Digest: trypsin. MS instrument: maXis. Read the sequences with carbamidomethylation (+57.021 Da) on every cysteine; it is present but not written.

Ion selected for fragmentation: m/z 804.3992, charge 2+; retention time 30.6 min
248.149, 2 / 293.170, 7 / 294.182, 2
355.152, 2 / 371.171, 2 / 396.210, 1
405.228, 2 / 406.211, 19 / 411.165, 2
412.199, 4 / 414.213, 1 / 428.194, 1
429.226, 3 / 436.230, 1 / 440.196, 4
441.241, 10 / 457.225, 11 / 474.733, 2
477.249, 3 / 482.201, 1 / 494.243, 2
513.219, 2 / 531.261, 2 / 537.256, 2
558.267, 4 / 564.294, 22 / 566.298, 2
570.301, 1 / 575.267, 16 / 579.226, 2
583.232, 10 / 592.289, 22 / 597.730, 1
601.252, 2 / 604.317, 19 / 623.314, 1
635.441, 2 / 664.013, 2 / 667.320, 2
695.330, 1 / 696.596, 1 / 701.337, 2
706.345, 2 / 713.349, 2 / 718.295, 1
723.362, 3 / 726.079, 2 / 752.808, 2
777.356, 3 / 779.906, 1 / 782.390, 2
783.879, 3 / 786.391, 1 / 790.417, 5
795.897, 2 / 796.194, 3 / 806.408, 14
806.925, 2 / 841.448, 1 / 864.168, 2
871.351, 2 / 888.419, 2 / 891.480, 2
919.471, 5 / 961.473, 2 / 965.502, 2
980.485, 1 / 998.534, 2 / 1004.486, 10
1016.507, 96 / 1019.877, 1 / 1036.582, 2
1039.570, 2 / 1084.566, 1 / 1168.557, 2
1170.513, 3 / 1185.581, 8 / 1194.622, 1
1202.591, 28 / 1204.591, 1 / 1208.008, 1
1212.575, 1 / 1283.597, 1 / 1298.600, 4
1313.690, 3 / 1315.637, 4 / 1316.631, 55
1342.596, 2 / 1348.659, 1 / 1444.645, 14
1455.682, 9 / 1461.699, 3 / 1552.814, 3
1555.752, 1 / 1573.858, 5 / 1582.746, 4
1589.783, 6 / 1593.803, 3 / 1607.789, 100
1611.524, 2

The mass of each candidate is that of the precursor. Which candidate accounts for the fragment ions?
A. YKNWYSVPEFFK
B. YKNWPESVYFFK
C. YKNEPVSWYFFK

The answer is YKNWPESVYFFK, option B.

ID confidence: near certain, 99%
Explained peaks:
1607.79  p
1016.51  y8
1316.63  y10
1202.59  y9
592.29  b4
564.29  a4
406.21  b3
604.32  y4
575.27  b4-NH3
1444.65  b11-NH3
1004.49  b8
1185.58  y9-NH3
919.47  y7
790.42  y6
1298.60  y10-H2O
1461.70  b11
429.23  int KNW
795.90  p-NH3++
294.18  y2